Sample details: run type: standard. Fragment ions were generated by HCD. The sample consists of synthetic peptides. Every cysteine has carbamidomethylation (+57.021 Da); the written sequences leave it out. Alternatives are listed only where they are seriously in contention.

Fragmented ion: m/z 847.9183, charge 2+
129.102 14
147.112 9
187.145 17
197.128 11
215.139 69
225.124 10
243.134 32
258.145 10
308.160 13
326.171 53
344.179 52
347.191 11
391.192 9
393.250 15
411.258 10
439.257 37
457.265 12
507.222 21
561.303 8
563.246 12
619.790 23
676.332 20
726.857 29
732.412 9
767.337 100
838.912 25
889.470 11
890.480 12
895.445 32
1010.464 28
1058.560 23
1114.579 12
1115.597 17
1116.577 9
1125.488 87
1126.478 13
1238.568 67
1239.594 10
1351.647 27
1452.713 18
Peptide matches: {"ELTLIDDKPYCAEK": 0.99}
Modifications: only the fixed ones
Elemental formula: C74H119N17O26S
Calculated mass: 1693.8233 Da
Precursor error: -0.7 ppm
Share of listed intensity explained: 80%
Backbone bonds with an ion: 10 of 13
Interpreted peaks:
129.102 14 y1-H2O+
147.112 9 y1+
187.145 17 unknown
197.128 11 unknown
215.139 69 a2+
225.124 10 b2-H2O+
243.134 32 b2+
258.145 10 y2-H2O+
308.160 13 unknown
326.171 53 b3-H2O+
344.179 52 b3+
347.191 11 y3+
391.192 9 unknown
393.250 15 unknown
411.258 10 unknown
439.257 37 b4-H2O+
457.265 12 b4+
507.222 21 y4+
561.303 8 unknown
563.246 12 y9++
619.790 23 y10++
676.332 20 y11++
726.857 29 y12++
732.412 9 unknown
767.337 100 y6+
838.912 25 prec-H2O++
889.470 11 unknown
890.480 12 unknown
895.445 32 y7+
1010.464 28 y8+
1058.560 23 unknown
1114.579 12 unknown
1115.597 17 unknown
1116.577 9 unknown
1125.488 87 y9+
1126.478 13 unknown
1238.568 67 y10+
1239.594 10 unknown
1351.647 27 y11+
1452.713 18 y12+